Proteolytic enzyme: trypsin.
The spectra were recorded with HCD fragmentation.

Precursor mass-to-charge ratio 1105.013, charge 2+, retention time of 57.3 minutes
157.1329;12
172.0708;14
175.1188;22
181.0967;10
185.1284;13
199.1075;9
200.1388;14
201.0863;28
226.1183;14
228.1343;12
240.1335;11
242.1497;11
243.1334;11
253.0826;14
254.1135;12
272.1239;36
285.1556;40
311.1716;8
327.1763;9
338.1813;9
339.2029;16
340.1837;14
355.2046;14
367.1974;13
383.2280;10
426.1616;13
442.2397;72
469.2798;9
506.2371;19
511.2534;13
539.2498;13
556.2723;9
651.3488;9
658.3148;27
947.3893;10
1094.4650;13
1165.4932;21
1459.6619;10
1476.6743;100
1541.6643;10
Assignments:
| m/z | ion |
|---|---|
| 1476.67 | y13-CH4SO |
| 442.24 | y4-CH4SO |
| 285.16 | internal-LGN |
| 272.12 | b3 |
| 201.09 | b2 |
| 658.31 | y6-CH4SO |
| 175.12 | y1 |
| 1165.49 | y10-CH4SO |
| 506.24 | y4 |
| 539.25 | b6-NH3 |
| 367.20 | b4-H2O |
| 254.11 | b3-H2O |
| 242.15 | internal-ALG |
| 947.39 | y8-CH4SO |
| 383.23 | internal-PTIA |
| 651.35 | b7-H2O |
| 556.27 | b6 |
Call: EAALGNIPTIAFC(pam)DTDSPM(ox)R (very weak, 35%); alternatively something else (moderate, 65%)
Measured neutral mass: 2208.011 Da